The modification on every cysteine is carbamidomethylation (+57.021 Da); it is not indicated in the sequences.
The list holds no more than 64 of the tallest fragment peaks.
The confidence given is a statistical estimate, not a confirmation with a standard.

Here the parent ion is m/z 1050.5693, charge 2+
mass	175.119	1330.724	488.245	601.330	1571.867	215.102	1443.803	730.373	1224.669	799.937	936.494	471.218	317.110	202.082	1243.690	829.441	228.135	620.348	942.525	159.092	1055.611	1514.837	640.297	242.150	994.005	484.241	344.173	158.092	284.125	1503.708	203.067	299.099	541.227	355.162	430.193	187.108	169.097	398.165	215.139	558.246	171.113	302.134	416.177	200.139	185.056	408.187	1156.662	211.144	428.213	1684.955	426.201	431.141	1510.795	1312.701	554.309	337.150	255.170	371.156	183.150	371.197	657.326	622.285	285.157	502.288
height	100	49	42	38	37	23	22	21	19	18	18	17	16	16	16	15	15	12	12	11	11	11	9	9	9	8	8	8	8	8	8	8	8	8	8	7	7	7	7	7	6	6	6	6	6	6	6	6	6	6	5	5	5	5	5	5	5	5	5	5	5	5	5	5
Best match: VDSNLGAISSTLLVELPTDR
Confidence in the match: 0.99
Mods: none
Formula: C90H154N24O33
Error: +6.2 ppm
Backbone bonds with an ion: 16 of 19
Protein match: Dynein gamma chain, flagellar outer arm (ODA2, Q39575)
Location: 777-796
Ions assigned: 175.119 (y1); 1330.724 (y12); 488.245 (y4); 601.330 (y5); 1571.867 (y15); 215.102 (b2); 1443.803 (y13); 730.373 (y6); 471.218 (y4-NH3); 317.110 (int DSN); 202.082 (int SN); 1243.690 (y11); 829.441 (y7); 228.135 (int NL); 942.525 (y8); 1055.611 (y9); 1514.837 (y14); 640.297 (b7-NH3); 242.150 (int LGA); 158.092 (y1-NH3); 284.125 (b3-H2O); 203.067 (int DS); 299.099 (int DSN-H2O); 430.193 (int DSNL); 187.108 (a2); 398.165 (b4-H2O); 215.139 (int TL); 171.113 (int LG); 302.134 (b3); 416.177 (b4); 200.139 (int NL-CO); 185.056 (int DS-H2O); 1156.662 (y10); 211.144 (int LP); 1684.955 (y16); 1312.701 (y12-H2O); 183.150 (int LP-CO); 657.326 (b7); 285.157 (int NLG)

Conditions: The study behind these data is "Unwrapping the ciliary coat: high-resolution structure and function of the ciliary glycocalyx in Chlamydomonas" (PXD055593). The material is from Chlamydomonas reinhardtii. Proteolysis: trypsin. Setup: Q Exactive HF, HCD.